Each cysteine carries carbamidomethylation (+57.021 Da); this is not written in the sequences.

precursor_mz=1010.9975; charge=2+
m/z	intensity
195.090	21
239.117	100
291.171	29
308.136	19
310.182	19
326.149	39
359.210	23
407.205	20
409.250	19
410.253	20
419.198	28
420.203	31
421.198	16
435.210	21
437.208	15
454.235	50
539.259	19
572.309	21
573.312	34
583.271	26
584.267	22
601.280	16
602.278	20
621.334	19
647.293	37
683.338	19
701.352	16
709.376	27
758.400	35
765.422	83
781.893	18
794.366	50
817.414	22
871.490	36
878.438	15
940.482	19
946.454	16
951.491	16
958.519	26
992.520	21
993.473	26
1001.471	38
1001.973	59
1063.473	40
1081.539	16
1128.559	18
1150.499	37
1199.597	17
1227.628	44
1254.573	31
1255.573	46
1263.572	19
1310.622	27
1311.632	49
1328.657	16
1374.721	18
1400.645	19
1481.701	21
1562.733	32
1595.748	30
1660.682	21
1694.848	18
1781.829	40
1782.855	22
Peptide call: IQLEHHISPGDFPDCQK
Estimated confidence: 90%
Precursor mass error: +16.4 ppm; Bonds covered: 7 of 16; Organism: Homo sapiens; Observed mass: 2019.980 Da; Stretches of unproven order: I1-H5, P9-D11, P13-D14, C15-K17
Fragment annotation:
195.090	21	n/a
239.117	100	n/a
291.171	29	n/a
308.136	19	n/a
310.182	19	n/a
326.149	39	n/a
359.210	23	n/a
407.205	20	n/a
409.250	19	n/a
410.253	20	n/a
419.198	28	n/a
420.203	31	n/a
421.198	16	n/a
435.210	21	y3
437.208	15	n/a
454.235	50	n/a
539.259	19	n/a
572.309	21	n/a
573.312	34	n/a
583.271	26	n/a
584.267	22	n/a
601.280	16	n/a
602.278	20	n/a
621.334	19	b5
647.293	37	y5
683.338	19	n/a
701.352	16	n/a
709.376	27	n/a
758.400	35	b6
765.422	83	n/a
781.893	18	n/a
794.366	50	y6
817.414	22	n/a
871.490	36	b7
878.438	15	n/a
940.482	19	n/a
946.454	16	n/a
951.491	16	n/a
958.519	26	b8
992.520	21	n/a
993.473	26	n/a
1001.471	38	n/a
1001.973	59	precursor-H2O 2+
1063.473	40	y9
1081.539	16	n/a
1128.559	18	n/a
1150.499	37	y10
1199.597	17	n/a
1227.628	44	b11
1254.573	31	n/a
1255.573	46	n/a
1263.572	19	y11
1310.622	27	n/a
1311.632	49	n/a
1328.657	16	n/a
1374.721	18	b12
1400.645	19	y12
1481.701	21	n/a
1562.733	32	n/a
1595.748	30	n/a
1660.682	21	n/a
1694.848	18	n/a
1781.829	40	n/a
1782.855	22	n/a

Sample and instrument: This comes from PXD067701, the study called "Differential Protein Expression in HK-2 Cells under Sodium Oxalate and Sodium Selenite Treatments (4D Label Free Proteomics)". Sample species: Homo sapiens. Conditions of this sample: strain: HK-2; material: cells. The proteins had been digested by trypsin. The mass spectrometer used was Q Exactive, with HCD as the fragmentation method.